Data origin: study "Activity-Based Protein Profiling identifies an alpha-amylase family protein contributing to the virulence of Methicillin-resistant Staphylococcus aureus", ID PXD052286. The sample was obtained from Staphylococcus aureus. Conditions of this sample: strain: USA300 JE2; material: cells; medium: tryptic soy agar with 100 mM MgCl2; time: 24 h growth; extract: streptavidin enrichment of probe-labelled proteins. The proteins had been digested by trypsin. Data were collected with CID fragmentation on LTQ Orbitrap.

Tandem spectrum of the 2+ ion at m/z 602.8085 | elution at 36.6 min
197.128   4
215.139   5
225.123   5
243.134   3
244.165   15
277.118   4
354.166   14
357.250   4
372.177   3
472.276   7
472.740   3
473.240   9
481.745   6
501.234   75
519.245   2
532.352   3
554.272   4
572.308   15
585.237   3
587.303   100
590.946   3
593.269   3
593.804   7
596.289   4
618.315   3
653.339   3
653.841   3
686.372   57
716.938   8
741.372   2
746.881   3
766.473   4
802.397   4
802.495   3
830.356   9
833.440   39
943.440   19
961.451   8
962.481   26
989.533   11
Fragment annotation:
587.303 → y5
501.234 → b4-H2O
686.372 → y6
833.440 → y7
962.481 → y8
943.440 → b8-H2O
244.165 → y2
354.166 → b3-H2O
830.356 → b7-H2O
961.451 → b8
472.276 → y4
593.804 → p-H2O++
481.745 → y8++
225.123 → b2-H2O
215.139 → a2
277.118 → internal EF
357.250 → y3
243.134 → b2
618.315 → b5
372.177 → b3
472.740 → y8-H2O++
519.245 → b4
Best candidate: EIEFVDDLPK, probability 99%
Modifications: none
Elemental formula: C55H85N11O19
Matched intensity: 82%
Backbone bonds with an ion: 7 of 9